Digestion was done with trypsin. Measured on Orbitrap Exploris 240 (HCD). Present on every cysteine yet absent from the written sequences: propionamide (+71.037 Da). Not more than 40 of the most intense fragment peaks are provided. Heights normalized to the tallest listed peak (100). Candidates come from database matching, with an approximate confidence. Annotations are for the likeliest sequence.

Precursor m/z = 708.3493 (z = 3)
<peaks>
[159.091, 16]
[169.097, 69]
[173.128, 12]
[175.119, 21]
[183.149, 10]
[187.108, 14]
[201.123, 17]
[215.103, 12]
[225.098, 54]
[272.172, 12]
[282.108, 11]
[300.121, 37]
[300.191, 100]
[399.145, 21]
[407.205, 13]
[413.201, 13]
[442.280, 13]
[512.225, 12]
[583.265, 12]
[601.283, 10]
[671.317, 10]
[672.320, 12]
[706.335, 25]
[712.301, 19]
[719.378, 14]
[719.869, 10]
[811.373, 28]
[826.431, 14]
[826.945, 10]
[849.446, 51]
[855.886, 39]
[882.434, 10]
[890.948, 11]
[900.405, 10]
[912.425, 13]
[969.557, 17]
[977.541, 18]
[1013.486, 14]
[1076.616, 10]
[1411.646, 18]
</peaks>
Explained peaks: 169.097 [internal PA], 225.098 [b2], 282.108 [internal PSD-H2O], 300.121 [internal PSD], 300.191 [y3], 399.145 [b3], 413.201 [internal DLPS], 512.225 [b4], 583.265 [b5], 706.335 [b12²⁺], 712.301 [b6], 811.373 [b7], 855.886 [b15²⁺], 912.425 [b16²⁺], 1411.646 [b12]
Proposed sequence: SHCIAEVKEDDLPSDLPAL (99%)
Modified residues: only the fixed ones; Explained intensity: 57%; Bond coverage: 9 of 18; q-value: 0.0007; Residues whose order the peaks leave open: S1-H2, K8-L12, P13-D15, P17-L19